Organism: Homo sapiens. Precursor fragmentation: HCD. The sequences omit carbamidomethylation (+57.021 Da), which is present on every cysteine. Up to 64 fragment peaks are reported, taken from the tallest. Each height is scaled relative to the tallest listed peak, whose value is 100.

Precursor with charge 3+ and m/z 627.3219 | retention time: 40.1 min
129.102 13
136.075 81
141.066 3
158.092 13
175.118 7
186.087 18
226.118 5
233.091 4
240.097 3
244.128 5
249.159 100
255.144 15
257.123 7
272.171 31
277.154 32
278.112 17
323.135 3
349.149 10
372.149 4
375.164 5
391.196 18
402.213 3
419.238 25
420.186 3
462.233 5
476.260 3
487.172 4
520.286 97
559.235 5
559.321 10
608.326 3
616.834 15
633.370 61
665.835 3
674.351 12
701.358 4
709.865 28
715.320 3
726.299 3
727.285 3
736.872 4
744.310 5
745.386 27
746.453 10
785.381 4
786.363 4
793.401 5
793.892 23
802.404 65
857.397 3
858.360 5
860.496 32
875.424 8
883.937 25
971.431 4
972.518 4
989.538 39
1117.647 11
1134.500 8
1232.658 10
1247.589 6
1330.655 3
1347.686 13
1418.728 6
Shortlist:
1. IYNAADDKENLITFPR (confidence 0.99)
Formula: C84H130N22O27
Precursor mass error: -2.0 ppm
Observed mass: 1878.944 Da
Residues whose order the peaks leave open: none
Labelled peaks:
immonium Y	136.075
y1-NH3	158.092
y1	175.118
int NA	186.087
int DK	244.128
a2	249.159
y2-NH3	255.144
int NAA	257.123
y2	272.171
b2	277.154
int YN	278.112
int YNA	349.149
int NAAD	372.149
b3	391.196
y3-NH3	402.213
y3	419.238
int YNAA	420.186
b4	462.233
y4	520.286
y9²⁺	559.321
y10-NH3²⁺	608.326
y10²⁺	616.834
y5	633.370
y11-NH3²⁺	665.835
y11²⁺	674.351
y12-NH3²⁺	701.358
y12²⁺	709.865
y13-NH3²⁺	736.872
y13²⁺	745.386
y6	746.453
y14-H2O²⁺	793.401
y14-NH3²⁺	793.892
y14²⁺	802.404
y7	860.496
y15-NH3²⁺	875.424
y15²⁺	883.937
y8-NH3	972.518
y8	989.538
b10	1134.500
y10	1232.658
b11	1247.589
y11-NH3	1330.655
y11	1347.686
y12	1418.728